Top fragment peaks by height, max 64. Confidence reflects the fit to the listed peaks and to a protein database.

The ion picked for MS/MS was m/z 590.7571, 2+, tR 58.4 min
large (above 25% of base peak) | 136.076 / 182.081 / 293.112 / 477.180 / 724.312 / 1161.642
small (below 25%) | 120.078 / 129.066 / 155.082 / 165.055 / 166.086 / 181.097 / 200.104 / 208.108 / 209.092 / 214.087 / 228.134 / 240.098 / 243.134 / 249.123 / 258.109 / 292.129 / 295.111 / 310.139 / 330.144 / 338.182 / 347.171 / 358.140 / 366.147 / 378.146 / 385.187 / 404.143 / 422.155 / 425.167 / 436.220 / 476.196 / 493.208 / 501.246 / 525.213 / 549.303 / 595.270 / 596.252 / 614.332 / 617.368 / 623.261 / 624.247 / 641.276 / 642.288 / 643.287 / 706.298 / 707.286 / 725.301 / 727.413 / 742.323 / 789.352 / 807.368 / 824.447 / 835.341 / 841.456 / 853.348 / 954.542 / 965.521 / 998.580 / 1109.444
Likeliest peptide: QAFM(+15.99)FTEQY
ID confidence: 99%
PTMs: oxidation on M4; Elemental formula: C54H73N11O17S; Monoisotopic mass: 1179.4907 Da; Bonds covered: 6 of 8; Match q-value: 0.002
Peak assignments: y1 182.081, y2 310.139, b2 200.104, b3 347.171, b5 641.276, b6 742.323, y2-H2O 292.129, y2-NH3 293.112, y3-NH3 422.155, b3-NH3 330.144, b4-H2O 476.196, b4-NH3 477.180, b5-H2O 623.261, b5-NH3 624.247, b6-H2O 724.312, b6-NH3 725.301, b7-CH4SO 807.368, b7-H2O 853.348, int(AFM(+15.99)) 366.147, imm Y 136.076

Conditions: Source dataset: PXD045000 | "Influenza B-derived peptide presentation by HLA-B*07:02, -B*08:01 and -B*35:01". organism=Homo sapiens. Experimental condition: strain: C1R.B*35:01; material: B-lymphoblastoid cells; genotype: transfected with HLA-B*35:01; treatment: uninfected; extract: HLA class I peptides immunopurified with W6/32 antibody; fraction: pool 4. A protease was not used on the sample before the peptides were measured. Spectra were acquired on Q Exactive.